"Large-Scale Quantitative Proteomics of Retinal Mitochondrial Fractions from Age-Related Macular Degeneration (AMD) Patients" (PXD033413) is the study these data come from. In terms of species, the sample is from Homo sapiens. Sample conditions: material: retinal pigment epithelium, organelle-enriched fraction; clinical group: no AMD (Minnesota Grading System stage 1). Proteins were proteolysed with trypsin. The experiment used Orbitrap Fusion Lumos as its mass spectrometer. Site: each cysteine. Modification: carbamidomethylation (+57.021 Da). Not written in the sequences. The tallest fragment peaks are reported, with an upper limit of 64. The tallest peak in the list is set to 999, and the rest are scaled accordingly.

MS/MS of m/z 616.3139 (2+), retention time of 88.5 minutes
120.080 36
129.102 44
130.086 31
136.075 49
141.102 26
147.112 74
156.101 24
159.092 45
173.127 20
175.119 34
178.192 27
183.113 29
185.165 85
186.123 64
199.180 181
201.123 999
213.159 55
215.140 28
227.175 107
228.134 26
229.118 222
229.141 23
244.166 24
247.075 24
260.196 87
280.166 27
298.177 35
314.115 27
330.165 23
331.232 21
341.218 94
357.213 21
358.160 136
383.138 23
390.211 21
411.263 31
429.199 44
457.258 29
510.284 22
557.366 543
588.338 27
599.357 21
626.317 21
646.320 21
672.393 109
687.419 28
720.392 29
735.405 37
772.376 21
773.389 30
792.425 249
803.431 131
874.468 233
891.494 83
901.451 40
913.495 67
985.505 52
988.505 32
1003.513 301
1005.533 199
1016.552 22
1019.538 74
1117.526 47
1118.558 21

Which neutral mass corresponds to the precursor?
It comes to 1230.613 Da, via (m/z − 1.00728) × 2.

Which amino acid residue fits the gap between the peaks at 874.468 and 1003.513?
The gap amounts to 129.045; the matching residue is glutamate (E) at residue mass 129.043.

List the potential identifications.
DIEAMDPSILK (confidence 0.99)

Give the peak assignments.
[(147.112, "y(1)"), (260.196, "y(2)"), (557.366, "y(5)"), (672.393, "y(6)"), (803.431, "y(7)"), (874.468, "y(8)"), (1003.513, "y(9)"), (229.118, "b(2)"), (358.160, "b(3)"), (429.199, "b(4)"), (129.102, "y(1)-H2O"), (130.086, "y(1)-NH3"), (985.505, "y(9)-H2O"), (201.123, "a(2)"), (330.165, "a(3)"), (199.180, "internal IL-CO"), (227.175, "internal IL"), (247.075, "internal MD"), (280.166, "internal PSI-H2O"), (298.177, "internal PSI")]

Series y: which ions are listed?
y1, y2, y5, y6, y7, y8 and y9.